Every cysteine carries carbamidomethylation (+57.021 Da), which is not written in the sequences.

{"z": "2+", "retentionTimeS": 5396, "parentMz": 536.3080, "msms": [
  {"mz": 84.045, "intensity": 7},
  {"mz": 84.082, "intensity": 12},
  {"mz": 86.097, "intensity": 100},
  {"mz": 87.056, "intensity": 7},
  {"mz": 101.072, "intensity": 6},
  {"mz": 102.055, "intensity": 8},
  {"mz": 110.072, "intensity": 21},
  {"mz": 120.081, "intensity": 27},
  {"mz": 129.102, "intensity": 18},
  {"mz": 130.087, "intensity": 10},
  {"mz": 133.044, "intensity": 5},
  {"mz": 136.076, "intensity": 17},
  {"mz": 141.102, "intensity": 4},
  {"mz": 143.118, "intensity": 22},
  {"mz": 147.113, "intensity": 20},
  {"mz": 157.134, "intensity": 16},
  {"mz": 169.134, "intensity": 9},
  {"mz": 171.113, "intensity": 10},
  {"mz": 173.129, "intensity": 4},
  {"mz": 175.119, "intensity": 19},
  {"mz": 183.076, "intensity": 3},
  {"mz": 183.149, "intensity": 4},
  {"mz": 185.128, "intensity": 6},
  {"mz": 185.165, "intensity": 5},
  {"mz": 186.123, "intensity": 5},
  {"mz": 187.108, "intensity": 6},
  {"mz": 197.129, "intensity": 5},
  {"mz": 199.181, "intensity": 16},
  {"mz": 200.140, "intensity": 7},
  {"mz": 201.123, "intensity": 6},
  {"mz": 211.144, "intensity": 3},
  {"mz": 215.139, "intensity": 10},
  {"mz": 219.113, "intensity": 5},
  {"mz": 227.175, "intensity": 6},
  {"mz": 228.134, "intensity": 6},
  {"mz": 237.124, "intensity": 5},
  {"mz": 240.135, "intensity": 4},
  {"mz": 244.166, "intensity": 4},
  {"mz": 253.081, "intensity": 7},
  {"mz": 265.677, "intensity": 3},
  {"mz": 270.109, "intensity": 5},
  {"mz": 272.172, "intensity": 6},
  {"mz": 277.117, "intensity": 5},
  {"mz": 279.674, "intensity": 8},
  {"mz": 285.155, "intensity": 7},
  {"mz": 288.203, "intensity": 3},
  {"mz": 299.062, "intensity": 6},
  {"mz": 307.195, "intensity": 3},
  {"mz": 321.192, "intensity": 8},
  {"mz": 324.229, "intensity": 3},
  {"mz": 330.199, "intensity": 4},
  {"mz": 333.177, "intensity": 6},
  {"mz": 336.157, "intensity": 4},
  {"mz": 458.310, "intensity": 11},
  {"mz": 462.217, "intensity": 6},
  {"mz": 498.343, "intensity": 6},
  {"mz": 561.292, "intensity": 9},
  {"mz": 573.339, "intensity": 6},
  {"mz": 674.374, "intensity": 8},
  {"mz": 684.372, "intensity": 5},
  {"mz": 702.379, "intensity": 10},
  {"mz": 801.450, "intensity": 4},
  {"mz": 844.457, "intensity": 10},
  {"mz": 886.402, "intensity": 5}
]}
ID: GLNLIVEGEK
Conf.: 0.99
Mods: none
Chemical formula: C47H82N12O16
Calculated monoisotopic mass: 1070.5972 Da
Intensity explained: 41%
Bonds covered: 7 of 9
Protein: Inheritance of peroxisomes protein 1 (spg-20, O44735)
Organism: Caenorhabditis elegans
Order not fixed by the main ion series: G1-L2, G8-E9
Assignments: 84.045 (imm E-18), 84.082 (imm K-17), 86.097 (imm L/I), 87.056 (imm N), 102.055 (imm E), 129.102 (y1-18), 130.087 (y1-17), 143.118 (a2), 147.113 (y1), 171.113 (b2), 285.155 (b3), 333.177 (y3), 462.217 (y4), 561.292 (y5), 674.374 (y6)

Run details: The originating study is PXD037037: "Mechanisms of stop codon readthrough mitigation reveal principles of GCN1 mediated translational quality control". The study covers Caenorhabditis elegans and Homo sapiens. The peptides come from proteins digested with trypsin. Fragmentation: HCD; instrument: Q Exactive HF.